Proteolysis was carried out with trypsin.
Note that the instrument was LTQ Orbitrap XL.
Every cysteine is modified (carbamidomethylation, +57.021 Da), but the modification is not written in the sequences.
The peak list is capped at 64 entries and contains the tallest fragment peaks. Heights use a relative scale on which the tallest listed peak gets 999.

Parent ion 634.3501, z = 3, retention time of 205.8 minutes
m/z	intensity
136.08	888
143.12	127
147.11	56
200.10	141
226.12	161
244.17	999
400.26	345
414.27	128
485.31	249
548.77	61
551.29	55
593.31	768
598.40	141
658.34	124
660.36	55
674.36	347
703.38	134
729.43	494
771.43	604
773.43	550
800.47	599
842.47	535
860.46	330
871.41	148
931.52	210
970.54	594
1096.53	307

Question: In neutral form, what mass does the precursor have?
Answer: 1900.028 Da, found by subtracting 1.00728 from the m/z and multiplying the difference by 3.

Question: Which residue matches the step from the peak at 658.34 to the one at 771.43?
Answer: A residue mass of 113.08, that of leucine or isoleucine (L/I), matches the observed gap of 113.09.

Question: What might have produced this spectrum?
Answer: SIRDVSLAQMAMIAGLPK
Confidence: near certain, 99%

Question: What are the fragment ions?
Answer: y1 (147.11), int AQ (200.10), y2 (244.17), y4 (414.27), y5 (485.31), b10(2+) (551.29), y6 (598.40), b6 (658.34), y7 (729.43), b7 (771.43), y8 (800.47), b8 (842.47), y9 (931.52), b9 (970.54)